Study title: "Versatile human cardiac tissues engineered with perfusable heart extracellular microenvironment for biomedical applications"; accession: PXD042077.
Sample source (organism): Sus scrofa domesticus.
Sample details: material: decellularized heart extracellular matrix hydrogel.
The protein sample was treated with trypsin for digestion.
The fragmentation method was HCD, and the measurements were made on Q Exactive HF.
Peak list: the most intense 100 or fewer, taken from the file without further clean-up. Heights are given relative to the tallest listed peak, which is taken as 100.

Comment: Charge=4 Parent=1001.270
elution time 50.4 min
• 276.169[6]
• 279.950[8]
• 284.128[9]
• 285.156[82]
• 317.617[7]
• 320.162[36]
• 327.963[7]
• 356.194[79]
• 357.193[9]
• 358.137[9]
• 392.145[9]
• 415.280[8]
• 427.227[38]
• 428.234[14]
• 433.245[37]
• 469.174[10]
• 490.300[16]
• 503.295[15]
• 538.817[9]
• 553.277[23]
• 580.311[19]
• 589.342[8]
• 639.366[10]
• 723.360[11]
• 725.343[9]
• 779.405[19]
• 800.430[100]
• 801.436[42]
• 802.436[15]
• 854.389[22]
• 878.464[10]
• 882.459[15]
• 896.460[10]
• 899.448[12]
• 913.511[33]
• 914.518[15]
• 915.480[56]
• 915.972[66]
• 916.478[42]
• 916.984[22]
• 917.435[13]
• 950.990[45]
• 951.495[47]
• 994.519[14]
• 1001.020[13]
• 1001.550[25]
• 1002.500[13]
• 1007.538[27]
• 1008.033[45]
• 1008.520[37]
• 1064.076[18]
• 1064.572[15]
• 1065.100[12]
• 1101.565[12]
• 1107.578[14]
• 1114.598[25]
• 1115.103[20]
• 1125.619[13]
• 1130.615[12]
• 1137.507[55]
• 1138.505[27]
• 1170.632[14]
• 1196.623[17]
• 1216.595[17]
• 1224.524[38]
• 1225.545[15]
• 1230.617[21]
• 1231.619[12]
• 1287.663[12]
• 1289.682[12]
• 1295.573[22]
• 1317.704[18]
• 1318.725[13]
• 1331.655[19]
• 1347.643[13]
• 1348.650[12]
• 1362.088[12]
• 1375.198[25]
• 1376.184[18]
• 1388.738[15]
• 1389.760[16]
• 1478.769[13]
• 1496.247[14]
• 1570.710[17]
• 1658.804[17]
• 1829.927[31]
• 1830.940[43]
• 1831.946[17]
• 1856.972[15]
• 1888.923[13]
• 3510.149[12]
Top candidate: (+43.01)-AAVAASGLNTLLEGDGQYTLLAPTNEAFEKIPAETLNR
Match probability: 40%
Lower-ranked matches: something else, 60%
Neutral mass: 4001.051 Da
Matched peaks: 285.156 b(3); 356.194 b(4); 358.137 GDGQ internal; 427.227 b(5); 428.234 b(5) iso1; 503.295 y(4); 553.277 b(7)-H2O; 800.430 y(7); 801.436 y(7) iso1; 802.436 y(7) iso2; 899.448 b(10); 913.511 y(8); 914.518 y(8) iso1; 915.480 y(16)²⁺; 950.990 y(17)²⁺; 951.495 y(17)²⁺ iso1; 994.519 b(11)-H2O; 1007.538 y(18)²⁺; 1008.033 y(18)²⁺ iso1; 1064.076 y(19)²⁺; 1064.572 y(19)²⁺ iso1; 1114.598 y(20)²⁺; 1115.103 y(20)²⁺ iso1; 1125.619 b(12); 1170.632 y(10); 1317.704 y(11); 1388.738 y(12); 1829.927 y(16); 1830.940 y(16) iso1; 1831.946 y(16) iso2